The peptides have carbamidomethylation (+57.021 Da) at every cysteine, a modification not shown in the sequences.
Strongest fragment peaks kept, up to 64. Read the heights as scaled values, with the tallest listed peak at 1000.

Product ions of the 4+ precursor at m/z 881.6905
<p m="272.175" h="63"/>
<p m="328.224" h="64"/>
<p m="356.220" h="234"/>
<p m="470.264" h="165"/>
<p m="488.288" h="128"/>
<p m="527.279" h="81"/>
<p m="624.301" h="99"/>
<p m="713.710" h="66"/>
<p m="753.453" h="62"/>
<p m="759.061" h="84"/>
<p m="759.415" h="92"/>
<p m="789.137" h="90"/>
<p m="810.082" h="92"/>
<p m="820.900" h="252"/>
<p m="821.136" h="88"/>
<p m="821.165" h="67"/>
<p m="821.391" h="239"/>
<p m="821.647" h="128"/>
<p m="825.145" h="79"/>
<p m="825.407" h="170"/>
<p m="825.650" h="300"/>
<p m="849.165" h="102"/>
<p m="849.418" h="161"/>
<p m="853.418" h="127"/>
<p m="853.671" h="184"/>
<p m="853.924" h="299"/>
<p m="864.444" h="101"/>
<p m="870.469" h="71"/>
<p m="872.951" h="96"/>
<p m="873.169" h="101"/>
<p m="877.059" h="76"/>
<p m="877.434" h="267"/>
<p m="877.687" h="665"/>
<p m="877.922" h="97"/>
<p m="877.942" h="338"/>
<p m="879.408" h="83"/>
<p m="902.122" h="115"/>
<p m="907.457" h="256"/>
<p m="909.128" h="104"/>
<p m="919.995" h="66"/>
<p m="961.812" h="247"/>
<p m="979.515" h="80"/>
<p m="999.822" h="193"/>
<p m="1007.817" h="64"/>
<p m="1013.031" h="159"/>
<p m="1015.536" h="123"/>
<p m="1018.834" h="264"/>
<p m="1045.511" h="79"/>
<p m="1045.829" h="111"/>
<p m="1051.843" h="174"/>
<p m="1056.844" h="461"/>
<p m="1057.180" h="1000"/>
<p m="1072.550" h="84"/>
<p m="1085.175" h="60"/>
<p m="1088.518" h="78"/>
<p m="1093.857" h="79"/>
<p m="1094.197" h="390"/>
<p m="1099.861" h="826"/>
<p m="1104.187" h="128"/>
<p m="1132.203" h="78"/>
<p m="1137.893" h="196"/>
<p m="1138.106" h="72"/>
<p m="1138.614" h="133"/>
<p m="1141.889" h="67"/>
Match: LLENGNYECGVHIADVTHFVRPNTAIDLEAR
Confidence: 90%
Mods: only the fixed ones
Calculated mass: 3522.7314 Da
Precursor mass error: +0.4 ppm
Explained intensity: 60%
Bonds covered: 13 of 30
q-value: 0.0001
Precursor neutral mass: 3522.733 Da
Annotated peaks: 1057.180: y(28)(3+) M+1, 1099.861: y(29)(3+), 877.687: prec-NH3(4+) M+1, 1056.844: y(28)(3+), 877.942: prec-NH3(4+) M+2, 853.924: y(30)(4+) M+2, 877.434: prec-NH3(4+), 1018.834: y(27)(3+), 907.457: y(24)(3+), 961.812: y(25)(3+), 356.220: b(3), 999.822: y(26)(3+), 853.671: y(30)(4+) M+1, 470.264: b(4), 1013.031: y(18)(2+), 1138.614: y(20)(2+) M+1, 488.288: y(4), 853.418: y(30)(4+), 864.444: y(23)(3+), 624.301: b(6)-NH3, 759.061: y(20)(3+), 527.279: b(5), 825.145: y(29)(4+), 1138.106: y(20)(2+), 870.469: y(15)(2+), 919.995: y(16)(2+), 328.224: a(3)

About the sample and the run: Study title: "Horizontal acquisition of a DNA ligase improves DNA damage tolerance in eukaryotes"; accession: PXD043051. This sample is of Adineta vaga origin. Sample conditions: material: whole animal soluble protein extract. Protease for the digest: trypsin. Run on timsTOF Pro.